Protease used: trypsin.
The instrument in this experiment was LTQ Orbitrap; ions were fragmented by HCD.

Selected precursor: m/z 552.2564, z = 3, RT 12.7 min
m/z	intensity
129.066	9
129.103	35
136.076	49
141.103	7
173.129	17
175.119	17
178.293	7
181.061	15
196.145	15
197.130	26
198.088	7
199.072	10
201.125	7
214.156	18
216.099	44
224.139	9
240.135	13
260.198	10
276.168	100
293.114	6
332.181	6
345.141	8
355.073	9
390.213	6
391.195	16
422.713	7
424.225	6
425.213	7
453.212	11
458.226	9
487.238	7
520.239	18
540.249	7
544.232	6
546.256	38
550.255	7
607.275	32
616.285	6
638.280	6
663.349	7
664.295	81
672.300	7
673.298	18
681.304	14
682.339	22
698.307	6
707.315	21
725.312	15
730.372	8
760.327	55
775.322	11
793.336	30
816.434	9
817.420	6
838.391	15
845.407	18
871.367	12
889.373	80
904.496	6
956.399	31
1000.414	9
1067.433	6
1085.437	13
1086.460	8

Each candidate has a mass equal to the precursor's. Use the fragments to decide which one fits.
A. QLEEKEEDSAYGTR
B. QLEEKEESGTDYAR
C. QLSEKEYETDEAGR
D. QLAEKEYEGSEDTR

QLAEKEYEGSEDTR, choice D. The counts of b and y ions that match are 3 for A, 2 for B, 3 for C and 10 for D.

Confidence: 99%
Fragment assignments:
imm. Y: 136.076
y1: 175.119
a2: 214.156
b2-H2O: 224.139
y2: 276.168
internal-EY: 293.114
y3: 391.195
b7-H2O++: 422.713
b4-H2O: 424.225
internal-AEKE: 458.226
b8-H2O++: 487.238
y4: 520.239
precursor-H2O+++: 546.256
internal-EKEY: 550.255
y5: 607.275
y6: 664.295
b12-H2O++: 681.304
b6-NH3: 682.339
y12-H2O++: 698.307
y12++: 707.315
y7-H2O: 775.322
y7: 793.336
b7-NH3: 845.407
y8: 956.399
y9-H2O: 1067.433
y9: 1085.437